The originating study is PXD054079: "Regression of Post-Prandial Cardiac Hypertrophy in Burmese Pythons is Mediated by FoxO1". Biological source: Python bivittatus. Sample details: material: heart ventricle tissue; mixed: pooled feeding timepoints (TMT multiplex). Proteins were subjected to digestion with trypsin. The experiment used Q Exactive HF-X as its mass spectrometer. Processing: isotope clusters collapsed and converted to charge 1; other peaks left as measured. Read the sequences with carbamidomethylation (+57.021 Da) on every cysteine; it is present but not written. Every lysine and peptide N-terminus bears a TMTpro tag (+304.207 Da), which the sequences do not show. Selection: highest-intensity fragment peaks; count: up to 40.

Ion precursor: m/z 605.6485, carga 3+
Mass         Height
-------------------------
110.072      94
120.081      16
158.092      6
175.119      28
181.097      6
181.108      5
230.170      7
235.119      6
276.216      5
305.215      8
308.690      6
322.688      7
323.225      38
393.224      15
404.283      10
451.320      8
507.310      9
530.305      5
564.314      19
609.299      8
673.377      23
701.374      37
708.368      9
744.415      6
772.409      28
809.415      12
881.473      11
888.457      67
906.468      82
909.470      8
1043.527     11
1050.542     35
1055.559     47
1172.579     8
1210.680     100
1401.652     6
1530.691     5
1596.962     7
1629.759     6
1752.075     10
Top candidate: VCHAHPTVSEAFR
Estimated probability: 0.99
Elemental formula: C73[13C]7H124N22[15N]2O22S; Precursor mass error: +1.0 ppm; Intensity explained: 61%; Backbone bonds with an ion: 10 of 12; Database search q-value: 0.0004; Order taken from the database: S9-E10, A11-F12
Peaks accounted for: immonium H at 110.072, immonium F at 120.081, y1-17 at 158.092, y1 at 175.119, int HP at 235.119, whole tag at 305.215, y3 at 393.224, b1 at 404.283, b2 at 564.314, y5 at 609.299, a3 at 673.377, b3 at 701.374, y6 at 708.368, a4 at 744.415, b4 at 772.409, y7 at 809.415, a5 at 881.473, y8-18 at 888.457, y8 at 906.468, b5 at 909.470, y9 at 1043.527